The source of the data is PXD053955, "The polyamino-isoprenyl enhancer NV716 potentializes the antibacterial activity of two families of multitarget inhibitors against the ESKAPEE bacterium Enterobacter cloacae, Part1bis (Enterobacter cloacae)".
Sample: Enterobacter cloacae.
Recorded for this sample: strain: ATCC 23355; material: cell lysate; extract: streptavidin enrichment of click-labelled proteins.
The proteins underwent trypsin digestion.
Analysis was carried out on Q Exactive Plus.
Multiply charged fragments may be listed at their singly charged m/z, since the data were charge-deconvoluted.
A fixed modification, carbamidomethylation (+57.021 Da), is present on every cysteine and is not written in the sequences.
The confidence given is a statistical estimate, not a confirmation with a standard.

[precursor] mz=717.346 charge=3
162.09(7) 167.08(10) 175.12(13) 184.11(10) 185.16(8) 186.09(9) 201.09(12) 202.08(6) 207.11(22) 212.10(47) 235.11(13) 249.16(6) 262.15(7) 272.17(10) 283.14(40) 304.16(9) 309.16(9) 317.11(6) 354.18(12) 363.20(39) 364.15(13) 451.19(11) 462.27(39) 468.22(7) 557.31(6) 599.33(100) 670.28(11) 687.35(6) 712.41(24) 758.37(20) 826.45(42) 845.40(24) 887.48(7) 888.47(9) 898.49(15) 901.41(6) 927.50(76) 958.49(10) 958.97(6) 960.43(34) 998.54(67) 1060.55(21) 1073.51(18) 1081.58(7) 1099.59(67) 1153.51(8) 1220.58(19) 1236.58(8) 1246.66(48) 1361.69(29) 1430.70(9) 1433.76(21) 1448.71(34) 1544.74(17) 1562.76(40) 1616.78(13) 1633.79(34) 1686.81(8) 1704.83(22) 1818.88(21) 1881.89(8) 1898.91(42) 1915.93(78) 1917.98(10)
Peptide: FSPNAANSDFTATNIHVTSR
Confidence in the match: 99%
Elemental formula: C92H140N28O32; Monoisotopic mass: 2149.0188 Da; Bonds covered: 18 of 19; Protein: UDP-N-acetylmuramoyl-tripeptide--D-alanyl-D-alanine ligase (murF, A0A7H8U9D9); Protein's organism: Enterobacter cloacae; Order not shown by the fragments: F1-S2
Fragment matches: y1 175.12 | y2 262.15 | y3 363.20 | y4 462.27 | y5 599.33 | y6 712.41 | y7 826.45 | y8 927.50 | y9 998.54 | y10 1099.59 | y11 1246.66 | y12 1361.69 | y13 1448.71 | y14 1562.76 | y15 1633.79 | y16 1704.83 | y17 1818.88 | y18 1915.93 | b2 235.11 | y10-18 1081.58 | y13-18 1430.70 | y14-18 1544.74 | y15-17 1616.78 | y16-18 1686.81 | y18-17 1898.91 | a2 207.11 | internal-PN-28 184.11 | internal-NA 186.09 | internal-NS 202.08 | internal-PN 212.10 | internal-PNA 283.14 | internal-NSD 317.11 | internal-PNAA 354.18 | internal-DFT 364.15 | internal-PNAAN 468.22